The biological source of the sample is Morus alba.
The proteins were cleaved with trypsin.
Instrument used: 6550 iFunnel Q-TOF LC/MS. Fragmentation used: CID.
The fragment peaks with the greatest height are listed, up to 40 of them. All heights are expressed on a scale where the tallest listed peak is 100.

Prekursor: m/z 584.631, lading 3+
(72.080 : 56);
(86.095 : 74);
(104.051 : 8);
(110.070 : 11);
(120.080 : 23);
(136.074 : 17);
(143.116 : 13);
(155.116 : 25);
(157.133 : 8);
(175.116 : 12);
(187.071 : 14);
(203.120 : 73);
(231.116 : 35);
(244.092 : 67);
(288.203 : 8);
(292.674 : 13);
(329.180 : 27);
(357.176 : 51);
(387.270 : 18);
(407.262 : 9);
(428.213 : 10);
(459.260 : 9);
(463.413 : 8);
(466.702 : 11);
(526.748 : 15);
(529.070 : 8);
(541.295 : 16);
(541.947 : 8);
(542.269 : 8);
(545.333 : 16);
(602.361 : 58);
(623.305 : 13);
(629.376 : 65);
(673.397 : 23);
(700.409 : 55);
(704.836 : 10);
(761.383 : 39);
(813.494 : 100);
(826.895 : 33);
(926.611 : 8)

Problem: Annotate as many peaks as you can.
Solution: 72.08 [immonium V], 86.10 [immonium L/I], 104.05 [immonium M], 110.07 [immonium H], 120.08 [immonium F], 136.07 [immonium Y], 175.12 [y1], 203.12 [a2], 231.12 [b2], 288.20 [y2], 292.67 [y6-H2O++], 387.27 [y3], 466.70 [b8++], 542.27 [internal LYHQ], 545.33 [y5], 602.36 [y6], 623.31 [y12++], 673.40 [y7], 704.84 [y13++], 761.38 [y14++], 826.90 [y15++]

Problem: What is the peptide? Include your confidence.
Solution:
  VMLYHQGCFAGGTVLR, near certain

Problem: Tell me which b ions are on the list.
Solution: b2 and b8.

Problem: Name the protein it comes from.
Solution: Chalcone synthase 3 (CHS3, A0A0M3STX2), residues 163 to 178 (other genes whose proteins hold it: 9).

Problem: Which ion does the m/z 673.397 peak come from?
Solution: The signal at m/z 673.397 is annotated y7: the last 7 residues (AGGTVLR), charge 1+.